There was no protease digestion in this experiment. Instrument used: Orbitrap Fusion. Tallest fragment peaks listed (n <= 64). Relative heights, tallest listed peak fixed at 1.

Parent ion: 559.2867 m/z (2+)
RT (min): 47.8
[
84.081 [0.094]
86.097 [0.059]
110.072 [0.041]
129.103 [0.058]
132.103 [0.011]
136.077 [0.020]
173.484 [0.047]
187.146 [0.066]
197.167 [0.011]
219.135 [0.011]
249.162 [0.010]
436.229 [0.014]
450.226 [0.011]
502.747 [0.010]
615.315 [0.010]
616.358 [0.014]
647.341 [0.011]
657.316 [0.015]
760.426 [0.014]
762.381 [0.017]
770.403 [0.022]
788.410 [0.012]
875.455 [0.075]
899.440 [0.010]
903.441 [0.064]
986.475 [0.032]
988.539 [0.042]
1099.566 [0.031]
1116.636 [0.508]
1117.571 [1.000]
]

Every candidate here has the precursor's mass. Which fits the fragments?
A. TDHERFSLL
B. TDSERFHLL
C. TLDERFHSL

C.

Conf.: firm, 98%
Peak labels: 86.10 immonium L/I, 110.07 immonium H, 132.10 y1, 187.15 a2, 219.14 y2, 450.23 b7^2, 615.32 b5, 762.38 b6, 770.40 y6-18, 788.41 y6, 899.44 b7, 903.44 y7, 986.48 b8, 1117.57 precursor